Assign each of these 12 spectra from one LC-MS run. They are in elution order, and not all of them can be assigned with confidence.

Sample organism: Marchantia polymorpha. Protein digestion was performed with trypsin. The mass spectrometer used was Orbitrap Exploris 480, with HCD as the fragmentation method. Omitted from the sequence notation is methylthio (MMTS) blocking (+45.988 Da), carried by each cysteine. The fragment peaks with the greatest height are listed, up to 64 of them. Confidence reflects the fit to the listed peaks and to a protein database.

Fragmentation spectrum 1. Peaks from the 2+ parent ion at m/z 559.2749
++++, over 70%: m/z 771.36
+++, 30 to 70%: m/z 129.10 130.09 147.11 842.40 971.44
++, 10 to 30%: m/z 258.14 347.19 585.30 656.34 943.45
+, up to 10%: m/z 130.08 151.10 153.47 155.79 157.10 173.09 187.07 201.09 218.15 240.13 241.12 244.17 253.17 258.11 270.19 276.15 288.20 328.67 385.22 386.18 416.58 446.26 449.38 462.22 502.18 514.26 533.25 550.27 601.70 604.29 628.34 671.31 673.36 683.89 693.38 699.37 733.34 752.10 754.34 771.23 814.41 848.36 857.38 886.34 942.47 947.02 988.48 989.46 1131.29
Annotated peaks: y1 +K 147.11, y2 +E 276.15, y3 +A 347.19, y4 +D 462.22, y5 +A 533.25, y6 +A 604.29, y7 +E 733.34, y8 +D 848.36, b2 +LR 270.19, b3 +D 385.22, b4 +E 514.26, b5 +A 585.30, b6 +A 656.34, b6^2+ 328.67, b7 +D 771.36, b7^2+ 386.18, b8 +A 842.40, b9 +E 971.44, y1-H2O 129.10, y1-NH3 130.09, y2-H2O 258.14, b2-NH3 253.17, b7-NH3 754.34, a6 628.34, a8 814.41, a9 943.45, prec-H2O^2+ 550.27, int EA-CO 173.09, int AD 187.07, int EA 201.09, int AAD 258.11
Top candidate: LRDEAADAEK, 99%
Modified residues: none | Molecular formula: C45H76N14O19 | Protein: RCK N-terminal domain-containing protein (MARPO_0055s0072, A0A2R6WVD4) | Order not fixed by the main ion series: L1-R2

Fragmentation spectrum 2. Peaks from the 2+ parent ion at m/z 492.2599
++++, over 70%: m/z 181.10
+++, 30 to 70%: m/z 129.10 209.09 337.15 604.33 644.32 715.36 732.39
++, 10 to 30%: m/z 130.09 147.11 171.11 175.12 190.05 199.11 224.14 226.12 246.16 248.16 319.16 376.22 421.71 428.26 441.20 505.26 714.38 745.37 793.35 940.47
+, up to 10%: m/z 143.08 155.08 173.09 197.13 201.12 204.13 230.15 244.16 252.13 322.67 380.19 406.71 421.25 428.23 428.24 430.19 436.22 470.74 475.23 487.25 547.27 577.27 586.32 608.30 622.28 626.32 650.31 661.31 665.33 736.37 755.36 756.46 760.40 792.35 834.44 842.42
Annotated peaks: y1 +K 147.11, y2 +T 248.16, y4 +GA 376.22, y5 +E 505.26, y6 +V 604.33, y7 +Q 732.39, b2 +AT[-18.0106] 155.08, b3 +P 252.13, b4 +Q 380.19, b6 +VE 608.30, b7 +G 665.33, b8 +A 736.37, y1-H2O 129.10, y1-NH3 130.09, y2-H2O 230.15, y5-H2O 487.25, y6-H2O 586.32, y7-H2O 714.38, y7-NH3 715.36, y8-NH3^2+ 406.71, a3 224.14
Top candidate: AT[-18.0106]PQVEGATK, 75% / anything else, 25%

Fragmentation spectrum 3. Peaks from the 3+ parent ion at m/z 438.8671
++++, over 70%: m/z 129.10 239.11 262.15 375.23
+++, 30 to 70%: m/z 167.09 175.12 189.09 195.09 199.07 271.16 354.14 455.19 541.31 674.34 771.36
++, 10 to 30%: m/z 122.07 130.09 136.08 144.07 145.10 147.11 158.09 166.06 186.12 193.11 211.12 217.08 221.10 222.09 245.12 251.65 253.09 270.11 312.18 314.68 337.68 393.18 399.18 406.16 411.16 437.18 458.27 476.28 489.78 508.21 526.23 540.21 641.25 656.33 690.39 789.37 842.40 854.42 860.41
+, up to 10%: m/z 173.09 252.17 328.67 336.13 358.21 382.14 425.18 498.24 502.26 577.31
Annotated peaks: y1 +R 175.12, y2 +S 262.15, y3 +L 375.23, y4 +T 476.28, y6 +DT[-18.0106] 674.34, y6^2+ 337.68, y7 +D 789.37, y8 +A 860.41, b2 +TH 239.11, b3 +D 354.14, b4 +T 455.19, b5 +A 526.23, b6 +D 641.25, y1-NH3 158.09, y2-NH3 245.12, y3-NH3 358.21, y4-H2O 458.27, y5-H2O 541.31, y5-H2O^2+ 271.16, y6-H2O 656.33, y6-H2O^2+ 328.67, y7-H2O 771.36, y8-H2O 842.40, b2-H2O 221.10, b3-H2O 336.13, b4-H2O 437.18, b5-H2O 508.21, b8-H2O^2+ 411.16, a2 211.12, int TA-CO 145.10, int TA 173.09, int DT-CO 189.09, int DT[-18.0106] 199.07, int DT 217.08, int HD 253.09, int HDTA 425.18
Top candidate: THDTADDT[-18.0106]TLSR, 55% / THDTADDTT[-18.0106]LSR, 25% / THDTADD[-18.0106]TTLSR, 10%
The doubt is over which residue is modified.
Protein: Uncharacterized protein (MARPO_0081s0068, A0A2R6WKH0)

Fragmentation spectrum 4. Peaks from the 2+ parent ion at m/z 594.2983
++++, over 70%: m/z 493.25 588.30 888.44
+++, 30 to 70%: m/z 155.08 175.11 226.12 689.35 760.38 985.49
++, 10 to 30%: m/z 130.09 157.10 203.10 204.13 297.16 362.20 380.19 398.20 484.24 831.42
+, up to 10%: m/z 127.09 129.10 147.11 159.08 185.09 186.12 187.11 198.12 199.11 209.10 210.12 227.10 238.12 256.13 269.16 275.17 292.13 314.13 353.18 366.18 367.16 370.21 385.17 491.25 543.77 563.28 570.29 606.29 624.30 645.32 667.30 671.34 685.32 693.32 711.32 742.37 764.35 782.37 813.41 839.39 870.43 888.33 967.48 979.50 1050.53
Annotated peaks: y1 +K 147.11, y2 +G 204.13, y3 +A 275.17, y4 +S 362.20, y5 +E 491.25, y6 +P 588.30, y7 +T 689.35, y8 +A 760.38, y9 +A 831.42, y10 +G 888.44, y11 +P 985.49, y11^2+ 493.25, y12^2+ +T 543.77, b2 +TT 203.10, y1-H2O 129.10, y1-NH3 130.09, y2-H2O 186.12, y2-NH3 187.11, y6-H2O 570.29, y7-H2O 671.34, y8-H2O 742.37, y9-H2O 813.41, y10-H2O 870.43, y11-H2O 967.48, y11-H2O^2+ 484.24, b2-H2O 185.09, a2 175.11, int PG-CO 127.09, int PG 155.08, int SA 159.08, int TP 199.11, int PGA 226.12, int PE 227.10, int TPG-H2O 238.12, int TPG 256.13, int PGAA 297.16, int PES 314.13, int PESA 385.17, int PGAAT 398.20
Top candidate: TTPGAATPESAGK, 99%
Modified residues: none | Molecular formula: C49H82N14O20 | Order not fixed by the main ion series: none

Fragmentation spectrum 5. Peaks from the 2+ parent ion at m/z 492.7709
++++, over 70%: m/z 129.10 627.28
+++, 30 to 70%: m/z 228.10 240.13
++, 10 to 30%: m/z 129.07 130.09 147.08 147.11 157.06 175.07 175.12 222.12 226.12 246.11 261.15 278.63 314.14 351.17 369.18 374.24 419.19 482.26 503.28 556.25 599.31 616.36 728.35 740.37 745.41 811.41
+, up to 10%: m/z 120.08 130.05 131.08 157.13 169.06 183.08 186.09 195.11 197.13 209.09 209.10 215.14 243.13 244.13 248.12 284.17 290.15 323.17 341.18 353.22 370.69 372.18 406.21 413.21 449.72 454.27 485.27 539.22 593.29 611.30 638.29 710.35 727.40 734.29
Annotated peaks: y1 +K 147.11, y2 +N 261.15, y3 +L 374.24, y4 +E 503.28, y5 +I 616.36, y6 +E 745.41, b2 +E[-18.0106]K 240.13, b3 +E 369.18, b4 +I 482.26, b5 +E 611.30, y1-H2O 129.10, y1-NH3 130.09, y2-NH3 244.13, y4-H2O 485.27, y6-H2O 727.40, b2-H2O 222.12, b3-H2O 351.17, b5-H2O 593.29, a3 341.18, a4 454.27, int EIE 372.18
Top candidate: E[-18.0106]KEIELNK, 90%
Modified residues: dehydration on E1 | Molecular formula: C43H73N11O15 | Order not fixed by the main ion series: E1-K2

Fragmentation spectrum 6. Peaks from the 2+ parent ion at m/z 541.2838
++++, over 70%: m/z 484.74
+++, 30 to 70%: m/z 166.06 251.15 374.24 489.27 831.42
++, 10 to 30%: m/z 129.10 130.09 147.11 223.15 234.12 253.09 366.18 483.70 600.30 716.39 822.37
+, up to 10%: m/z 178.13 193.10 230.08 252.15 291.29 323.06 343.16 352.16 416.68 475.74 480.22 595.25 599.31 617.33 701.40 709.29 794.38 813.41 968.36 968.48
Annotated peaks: y1 +K 147.11, y4 +GGI 374.24, y5 +N[+0.9840] 489.27, y6 +Q 617.33, y7 +V 716.39, y8 +D 831.42, y9 +H 968.48, y9^2+ 484.74, b2 +IH 251.15, b3 +D 366.18, b8 822.37, y1-H2O 129.10, y1-NH3 130.09, y6-NH3 600.30, y8-H2O 813.41, y9-H2O^2+ 475.74, a2 223.15, a8 794.38, int N[+0.9840]GG 230.08, int HD 253.09, int DVQ 343.16, int HDV 352.16, int HDVQ 480.22
Top candidate: IHDVQN[+0.9840]GGIK, 99%
Modified residues: deamidation on N6 | Molecular formula: C46H76N14O16 | Order not fixed by the main ion series: none

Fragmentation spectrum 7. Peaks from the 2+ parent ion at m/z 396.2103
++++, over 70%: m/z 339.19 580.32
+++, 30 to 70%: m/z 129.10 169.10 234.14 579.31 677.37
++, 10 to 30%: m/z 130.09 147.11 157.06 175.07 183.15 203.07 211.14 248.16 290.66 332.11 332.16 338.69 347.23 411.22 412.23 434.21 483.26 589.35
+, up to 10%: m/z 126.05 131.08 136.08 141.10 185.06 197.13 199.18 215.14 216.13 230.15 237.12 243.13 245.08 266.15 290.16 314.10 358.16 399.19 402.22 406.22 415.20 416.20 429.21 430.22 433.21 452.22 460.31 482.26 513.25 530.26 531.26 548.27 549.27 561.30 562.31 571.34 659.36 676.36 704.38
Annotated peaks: y1 +K 147.11, y2 +S 234.14, y3 +I 347.23, y4 +I 460.31, y5 +E 589.35, y6 +D 704.38, b2 +SD 203.07, b3 +E 332.11, y1-H2O 129.10, y1-NH3 130.09, y2-H2O 216.13, y5-H2O 571.34, b2-H2O 185.06, b3-H2O 314.10, a2 175.07, int DEI 358.16
Top candidate: SDEIISK, 99%
Modified residues: none | Molecular formula: C33H58N8O14 | Order not fixed by the main ion series: none

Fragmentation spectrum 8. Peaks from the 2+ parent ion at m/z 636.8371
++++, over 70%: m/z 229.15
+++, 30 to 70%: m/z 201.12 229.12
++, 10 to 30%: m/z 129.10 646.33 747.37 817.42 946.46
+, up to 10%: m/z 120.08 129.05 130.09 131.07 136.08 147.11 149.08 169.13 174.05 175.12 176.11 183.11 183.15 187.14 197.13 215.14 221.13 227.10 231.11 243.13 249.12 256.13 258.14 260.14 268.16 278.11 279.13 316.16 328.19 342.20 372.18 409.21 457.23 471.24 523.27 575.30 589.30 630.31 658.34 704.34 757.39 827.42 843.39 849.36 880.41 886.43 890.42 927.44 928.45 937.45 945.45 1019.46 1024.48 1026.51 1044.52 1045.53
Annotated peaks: y2 +PL 229.15, b2 +LT 215.14, b6 658.34, b9 +EAS 945.45, b10 +V 1044.52, b2-H2O 197.13, b3-H2O 268.16, b9-H2O 927.44, b10-H2O 1026.51, a2 187.14, int ASV 258.14, b9-H2O iso1 928.45
Top candidate: LTAEKDEASVPL, 65% / anything else, 35%

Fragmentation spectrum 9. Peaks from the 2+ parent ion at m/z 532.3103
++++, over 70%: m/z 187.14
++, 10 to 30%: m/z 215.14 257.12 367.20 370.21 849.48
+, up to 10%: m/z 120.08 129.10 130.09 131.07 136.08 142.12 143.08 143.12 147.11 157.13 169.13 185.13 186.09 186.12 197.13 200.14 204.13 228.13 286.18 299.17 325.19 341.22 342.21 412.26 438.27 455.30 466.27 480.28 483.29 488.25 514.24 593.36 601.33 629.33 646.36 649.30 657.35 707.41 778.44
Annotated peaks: y1 +K 147.11, y2 +G 204.13, y3 +Y 367.20, y4 +L 480.28, y5 +I 593.36, y6 +N 707.41, y7 +A 778.44, y8 +A 849.48, b2 +TI 215.14, b3 +A 286.18, y1-H2O 129.10, y1-NH3 130.09, y2-H2O 186.12, b2-H2O 197.13, a2 187.14, int AA 143.08, int IA-CO 157.13, int IA 185.13, int AN 186.09, int NI-CO 200.14, int NI 228.13, int AAN 257.12, int ANI 299.17, int NIL 341.22, int IAAN 370.21, int ANIL 412.26, imm(Y) 136.08
Top candidate: TIAANILYGK, 99%
Modified residues: none | Molecular formula: C49H82N12O14 | Order not fixed by the main ion series: T1-I2

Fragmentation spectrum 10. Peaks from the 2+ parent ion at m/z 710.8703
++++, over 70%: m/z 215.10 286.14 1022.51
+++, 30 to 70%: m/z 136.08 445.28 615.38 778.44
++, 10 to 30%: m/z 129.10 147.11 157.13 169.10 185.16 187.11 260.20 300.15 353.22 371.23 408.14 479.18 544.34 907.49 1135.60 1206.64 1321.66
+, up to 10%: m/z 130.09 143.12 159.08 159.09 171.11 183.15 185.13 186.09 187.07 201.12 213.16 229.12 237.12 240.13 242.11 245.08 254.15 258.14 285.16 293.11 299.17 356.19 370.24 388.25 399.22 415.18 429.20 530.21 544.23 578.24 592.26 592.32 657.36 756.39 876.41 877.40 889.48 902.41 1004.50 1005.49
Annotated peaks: y1 +K 147.11, y2 +L 260.20, y3 +Q 388.25, y4 +G 445.28, y5 +V 544.34, y6 +A 615.38, y7 +Y 778.44, y8 +E 907.49, y9 +D 1022.51, y10 +I 1135.60, y11 +A 1206.64, y12 +D 1321.66, b2 +VD 215.10, b3 +A 286.14, b4 +I 399.22, b8 877.40, y1-H2O 129.10, y1-NH3 130.09, y3-H2O 370.24, y3-NH3 371.23, y8-H2O 889.48, y9-H2O 1004.50, y9-NH3 1005.49, a2 187.11, a3 258.14, int AV-CO 143.12, int AI-CO 157.13, int DA-CO 159.08, int AV 171.11, int AI 185.13, int GQ 186.09, int DA 187.07, int ID-CO 201.12, int ID 229.12, int DE 245.08, int VGQ 285.16, int EY 293.11, int GQL 299.17, int DAI 300.15, int AVGQ 356.19, int DEY 408.14, int DAID 415.18, int AIDE 429.20, int DEYA 479.18, imm(Y) 136.08
Top candidate: VDAIDEYAVGQLK, 99%
Modified residues: none | Molecular formula: C63H101N15O22 | Order not fixed by the main ion series: none

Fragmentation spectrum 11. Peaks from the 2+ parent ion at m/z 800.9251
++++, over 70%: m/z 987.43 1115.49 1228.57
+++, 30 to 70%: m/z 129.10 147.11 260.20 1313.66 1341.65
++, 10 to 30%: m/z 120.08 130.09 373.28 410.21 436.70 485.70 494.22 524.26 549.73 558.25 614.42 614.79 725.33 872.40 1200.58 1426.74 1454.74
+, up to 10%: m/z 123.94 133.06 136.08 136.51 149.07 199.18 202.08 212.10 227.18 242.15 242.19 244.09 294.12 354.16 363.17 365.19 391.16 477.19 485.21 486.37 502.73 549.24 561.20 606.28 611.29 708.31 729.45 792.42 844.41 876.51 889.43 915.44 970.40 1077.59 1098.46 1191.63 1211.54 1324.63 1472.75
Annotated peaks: y1 +K 147.11, y2 +L 260.20, y3 +L 373.28, y4 +L 486.37, y5 +Q 614.42, y6 +D 729.45, y7 +F 876.51, y9 +SN 1077.59, y10 +N 1191.63, b4 410.21, b5 +N 524.26, b6 +S 611.29, b7 +N 725.33, b7^2+ 363.17, b8 +F 872.40, b8^2+ 436.70, b9 +D 987.43, b9^2+ 494.22, b10 +Q 1115.49, b10^2+ 558.25, b11 +L 1228.57, b11^2+ 614.79, b12 +L 1341.65, b13 +L 1454.74, y1-H2O 129.10, y1-NH3 130.09, y2-H2O 242.19, b3-NH3 294.12, b7-NH3 708.31, b7-H2O^2+ 354.16, b9-NH3 970.40, b9-H2O^2+ 485.21, b9-NH3^2+ 485.70, b10-NH3 1098.46, b10-H2O^2+ 549.24, b10-NH3^2+ 549.73, b11-NH3 1211.54, b11-NH3^2+ 606.28, b12-NH3 1324.63, a8 844.41, a11 1200.58, a12 1313.66, a13 1426.74, prec-NH3^2+ 792.42, int LL-CO 199.18, int NS 202.08, int LL 227.18, int QL 242.15, int DQ 244.09, int FDQ 391.16, imm(F) 120.08
Top candidate: RN[-17.0265]GVNSNFDQLLLK, 70% / anything else, 30%

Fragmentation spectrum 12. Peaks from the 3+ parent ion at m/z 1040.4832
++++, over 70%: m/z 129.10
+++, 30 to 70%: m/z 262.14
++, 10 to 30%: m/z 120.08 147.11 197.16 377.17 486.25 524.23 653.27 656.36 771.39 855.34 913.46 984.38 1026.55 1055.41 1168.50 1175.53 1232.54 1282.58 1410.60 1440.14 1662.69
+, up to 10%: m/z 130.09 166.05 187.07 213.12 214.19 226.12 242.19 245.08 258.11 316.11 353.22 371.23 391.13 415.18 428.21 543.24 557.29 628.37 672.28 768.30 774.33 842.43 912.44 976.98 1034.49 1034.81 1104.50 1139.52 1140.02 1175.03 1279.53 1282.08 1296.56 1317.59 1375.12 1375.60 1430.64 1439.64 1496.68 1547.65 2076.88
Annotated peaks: y1 +K 147.11, y2 +D 262.14, y3 +D 377.17, y4 +F 524.23, y5 +E 653.27, y6 +D 768.30, y7 +S 855.34, y8 +E 984.38, y9 +A 1055.41, y10 +L 1168.50, y11 +Q 1296.56, y12 +N 1410.60, y13 +H 1547.65, y13^2+ 774.33, y14 +D 1662.69, y19^2+ 1139.52, y20^2+ +A 1175.03, y21^2+ +D 1232.54, y22^2+ +V 1282.08, y23^2+ +A 1317.59, y24^2+ +D 1375.12, y25^2+ +E 1439.64, b2 +KI 242.19, b3 +E 371.23, b4 +D 486.25, b5 +A 557.29, b6 +V 656.36, b7 +D 771.39, b8 +A 842.43, b9 +A 913.46, b10 +I 1026.55, b16^2+ 912.44, y1-H2O 129.10, y1-NH3 130.09, y11-NH3 1279.53, y17-NH3 2076.88, y25-H2O^2+ 1430.64, b3-H2O 353.22, a2 214.19, a6 628.37, prec-H2O^3+ 1034.49, prec-NH3^3+ 1034.81, int DA 187.07, int ED 245.08, int DAA 258.11, int EDA 316.11, int EDAV 415.18, imm(F) 120.08, y19^2+ iso1 1140.02, y20^2+ iso1 1175.53, y22^2+ iso1 1282.58, y25^2+ iso1 1440.14
Top candidate: KIEDAVDAAIQW[+3.9949]LDHNQLAESDEFDDK, 85% / anything else, 15%
Modified residues: oxidation to kynurenine on W12 | Molecular formula: C134H203N35O51 | Protein: Uncharacterized protein (AXG93_3506s1130, A0A176VKF2) | Order not fixed by the main ion series: K1-I2, Q11-L13